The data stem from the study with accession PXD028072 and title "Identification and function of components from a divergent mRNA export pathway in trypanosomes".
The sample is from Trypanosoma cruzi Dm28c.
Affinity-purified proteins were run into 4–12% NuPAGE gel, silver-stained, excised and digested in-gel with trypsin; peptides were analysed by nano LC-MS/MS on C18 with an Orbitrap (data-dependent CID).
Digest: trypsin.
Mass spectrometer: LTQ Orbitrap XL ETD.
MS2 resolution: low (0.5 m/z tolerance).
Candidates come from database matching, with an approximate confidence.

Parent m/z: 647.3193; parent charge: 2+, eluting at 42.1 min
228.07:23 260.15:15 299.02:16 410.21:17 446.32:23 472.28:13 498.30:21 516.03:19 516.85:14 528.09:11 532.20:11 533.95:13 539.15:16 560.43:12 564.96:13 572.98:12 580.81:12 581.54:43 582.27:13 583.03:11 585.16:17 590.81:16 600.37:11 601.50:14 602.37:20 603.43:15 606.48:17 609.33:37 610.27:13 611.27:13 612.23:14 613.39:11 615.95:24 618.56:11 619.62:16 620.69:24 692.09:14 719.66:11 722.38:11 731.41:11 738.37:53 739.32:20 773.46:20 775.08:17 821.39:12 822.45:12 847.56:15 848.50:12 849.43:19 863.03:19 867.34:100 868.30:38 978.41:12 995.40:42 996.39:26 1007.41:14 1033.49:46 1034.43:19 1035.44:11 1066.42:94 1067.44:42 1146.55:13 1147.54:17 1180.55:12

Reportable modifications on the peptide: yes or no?
No reportable modification.

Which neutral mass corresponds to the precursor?
1292.624 Da, found by subtracting 1.00728 from the m/z and multiplying the difference by 2.

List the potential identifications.
- INAQEEYDALK: firm

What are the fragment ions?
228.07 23 b_2
260.15 15 y_2
299.02 16 b_3
410.21 17 b_4-NH3
446.32 23 y_4
472.28 13 ?
498.30 21 y_8²⁺
516.03 19 ?
516.85 14 ?
528.09 11 ?
532.20 11 ?
533.95 13 y_9²⁺
539.15 16 b_5-NH3
560.43 12 ?
564.96 13 ?
572.98 12 ?
580.81 12 ?
581.54 43 ?
582.27 13 ?
583.03 11 ?
585.16 17 ?
590.81 16 y_10²⁺
600.37 11 ?
601.50 14 ?
602.37 20 ?
603.43 15 ?
606.48 17 ?
609.33 37 y_5
610.27 13 y_5 isotope
611.27 13 ?
612.23 14 ?
613.39 11 ?
615.95 24 ?
618.56 11 ?
619.62 16 ?
620.69 24 ?
692.09 14 ?
719.66 11 ?
722.38 11 ?
731.41 11 ?
738.37 53 y_6
739.32 20 y_6 isotope
773.46 20 ?
775.08 17 ?
821.39 12 ?
822.45 12 ?
847.56 15 ?
848.50 12 ?
849.43 19 y_7-H2O
863.03 19 ?
867.34 100 y_7
868.30 38 y_7 isotope
978.41 12 y_8-NH3
995.40 42 y_8
996.39 26 y_8 isotope
1007.41 14 ?
1033.49 46 ?
1034.43 19 ?
1035.44 11 ?
1066.42 94 y_9
1067.44 42 y_9 isotope
1146.55 13 ?
1147.54 17 b_10
1180.55 12 y_10

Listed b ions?
b2, b3 and b10.

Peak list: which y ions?
y2, y4, y5, y6, y7, y8, y9 and y10.